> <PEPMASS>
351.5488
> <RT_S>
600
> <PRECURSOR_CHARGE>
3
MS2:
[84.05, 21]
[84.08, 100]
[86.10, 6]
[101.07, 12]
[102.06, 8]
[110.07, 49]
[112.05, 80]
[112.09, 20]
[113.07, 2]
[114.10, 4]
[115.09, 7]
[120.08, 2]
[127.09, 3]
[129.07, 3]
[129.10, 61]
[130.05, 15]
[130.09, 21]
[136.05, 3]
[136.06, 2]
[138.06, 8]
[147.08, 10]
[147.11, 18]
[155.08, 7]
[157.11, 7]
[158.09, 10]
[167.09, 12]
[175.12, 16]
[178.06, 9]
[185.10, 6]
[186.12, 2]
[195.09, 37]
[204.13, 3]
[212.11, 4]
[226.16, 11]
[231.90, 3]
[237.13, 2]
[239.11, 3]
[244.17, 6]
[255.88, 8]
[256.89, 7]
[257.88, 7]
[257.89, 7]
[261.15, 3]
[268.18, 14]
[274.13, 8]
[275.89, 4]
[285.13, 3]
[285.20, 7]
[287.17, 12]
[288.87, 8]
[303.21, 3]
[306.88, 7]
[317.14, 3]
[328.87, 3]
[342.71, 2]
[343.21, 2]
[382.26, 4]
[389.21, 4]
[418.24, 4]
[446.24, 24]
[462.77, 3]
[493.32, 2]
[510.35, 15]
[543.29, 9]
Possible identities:
  KRPKPGGAGGK 99%
Mods: none; Calculated monoisotopic mass: 1051.6251 Da; Mass error: -0.5 ppm; Explained intensity: 41%; Bonds covered: 9 of 10; Protein: BUD13 homolog (BUD13, Q9BRD0); Species: Homo sapiens; Neutral mass: 1051.625 Da
Peak labels: y1 147.11, y2 204.13, y3 261.15, y5 389.21, y6 446.24, y7 543.29, y10 2+ 462.77, b2 285.20, b3 382.26, b4 510.35, y1-H2O 129.10, y1-NH3 130.09, y2-H2O 186.12, b2-NH3 268.18, b4-NH3 493.32, immonium K-NH3 84.08, immonium R-NH3 112.09

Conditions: The sample was obtained from Homo sapiens. The sample: material: cell line; strain: OVSAHO. enzyme=trypsin. MS2 fragmentation method: HCD.